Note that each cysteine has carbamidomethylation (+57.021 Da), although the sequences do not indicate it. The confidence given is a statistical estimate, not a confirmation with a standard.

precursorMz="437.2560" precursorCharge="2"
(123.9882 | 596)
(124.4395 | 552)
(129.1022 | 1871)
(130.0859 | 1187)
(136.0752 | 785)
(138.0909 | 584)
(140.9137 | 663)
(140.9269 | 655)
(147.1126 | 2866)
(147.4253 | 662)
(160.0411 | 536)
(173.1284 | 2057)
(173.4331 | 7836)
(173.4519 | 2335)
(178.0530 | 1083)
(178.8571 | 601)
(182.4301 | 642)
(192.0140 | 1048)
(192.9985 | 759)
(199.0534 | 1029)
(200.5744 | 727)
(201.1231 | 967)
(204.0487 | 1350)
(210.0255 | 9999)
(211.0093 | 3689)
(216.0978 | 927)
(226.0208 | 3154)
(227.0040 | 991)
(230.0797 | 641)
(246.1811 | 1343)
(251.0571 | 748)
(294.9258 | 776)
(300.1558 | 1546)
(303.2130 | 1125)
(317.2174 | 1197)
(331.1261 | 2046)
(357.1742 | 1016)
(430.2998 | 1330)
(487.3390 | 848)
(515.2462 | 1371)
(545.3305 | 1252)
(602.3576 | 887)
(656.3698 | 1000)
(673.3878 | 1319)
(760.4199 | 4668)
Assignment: LSQDLAVK (confidence 0.99)
Modified residues: none
Calculated monoisotopic mass: 872.4967 Da
Mass error: +0.8 ppm
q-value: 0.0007
From protein: Dynein axonemal heavy chain 8 (Dnah8, Q91XQ0)
Precursor neutral mass: 872.497 Da
Order not shown by the fragments: none
Fragment matches: 129.1022 y(1)-H2O, 130.0859 y(1)-NH3, 147.1126 y(1), 173.1284 a(2), 201.1231 b(2), 246.1811 y(2), 300.1558 internal DLA, 317.2174 y(3), 331.1261 internal SQD, 357.1742 internal QDL, 430.2998 y(4), 545.3305 y(5), 673.3878 y(6), 760.4199 y(7)

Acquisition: Species sampled: Mus musculus. Immunoprecipitation of SLX/SLXL1 from mouse testis lysate followed by mass spectrometry. Testes from wild type, Slx knockout, Slxl1 knockout and double knockout males were compared to identify interacting proteins. Experimental condition: material: testis lysate; treatment: SLX/SLXL1 antibody immunoprecipitation. The sample was digested using trypsin. MS2 fragmentation method: HCD.